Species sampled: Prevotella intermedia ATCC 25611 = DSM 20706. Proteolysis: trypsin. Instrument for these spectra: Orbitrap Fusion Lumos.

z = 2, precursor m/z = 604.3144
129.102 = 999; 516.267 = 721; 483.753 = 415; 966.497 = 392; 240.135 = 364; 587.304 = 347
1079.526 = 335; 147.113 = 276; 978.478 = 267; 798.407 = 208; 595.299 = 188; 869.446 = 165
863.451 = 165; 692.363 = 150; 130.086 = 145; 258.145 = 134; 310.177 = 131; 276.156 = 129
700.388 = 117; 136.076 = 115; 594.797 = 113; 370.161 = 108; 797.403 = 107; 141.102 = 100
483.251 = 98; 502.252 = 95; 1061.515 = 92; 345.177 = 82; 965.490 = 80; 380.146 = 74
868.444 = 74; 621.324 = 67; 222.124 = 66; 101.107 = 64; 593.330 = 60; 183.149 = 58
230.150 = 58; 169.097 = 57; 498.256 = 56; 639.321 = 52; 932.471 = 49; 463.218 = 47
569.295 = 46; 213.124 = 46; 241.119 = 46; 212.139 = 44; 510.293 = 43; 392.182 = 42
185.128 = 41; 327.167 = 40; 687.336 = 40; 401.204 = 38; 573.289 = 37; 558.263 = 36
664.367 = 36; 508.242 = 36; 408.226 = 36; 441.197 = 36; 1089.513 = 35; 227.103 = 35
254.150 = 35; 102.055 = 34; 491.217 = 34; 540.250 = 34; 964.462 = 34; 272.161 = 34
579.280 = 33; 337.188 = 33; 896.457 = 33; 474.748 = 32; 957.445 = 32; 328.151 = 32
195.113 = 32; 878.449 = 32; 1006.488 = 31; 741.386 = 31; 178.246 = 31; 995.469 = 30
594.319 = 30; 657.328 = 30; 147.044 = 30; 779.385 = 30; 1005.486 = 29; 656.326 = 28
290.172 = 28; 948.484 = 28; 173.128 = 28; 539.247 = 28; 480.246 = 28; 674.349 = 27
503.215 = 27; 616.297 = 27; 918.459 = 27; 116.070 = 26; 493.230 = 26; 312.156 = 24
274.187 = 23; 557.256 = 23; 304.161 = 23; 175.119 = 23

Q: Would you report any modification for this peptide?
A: No reportable modification.

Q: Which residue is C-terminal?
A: Lysine, i.e. K.

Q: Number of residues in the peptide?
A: It has 10 residues.

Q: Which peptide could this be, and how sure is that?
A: KTEYIAPEEK
Certainty: 0.98

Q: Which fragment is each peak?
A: 101.107 -> a1; 102.055 -> immonium E; 129.102 -> y1-H2O; 130.086 -> y1-NH3; 136.076 -> immonium Y; 147.113 -> y1; 212.139 -> b2-H2O; 213.124 -> b2-NH3; 230.150 -> b2; 258.145 -> y2-H2O; 276.156 -> y2; 345.177 -> b6-NH3²⁺; 502.252 -> y4; 573.289 -> y5; 932.471 -> b8; 978.478 -> y8; 1061.515 -> b9; 1079.526 -> y9

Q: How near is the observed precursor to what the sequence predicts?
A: The error is +0.9 ppm, given a calculated m/z of 604.3139.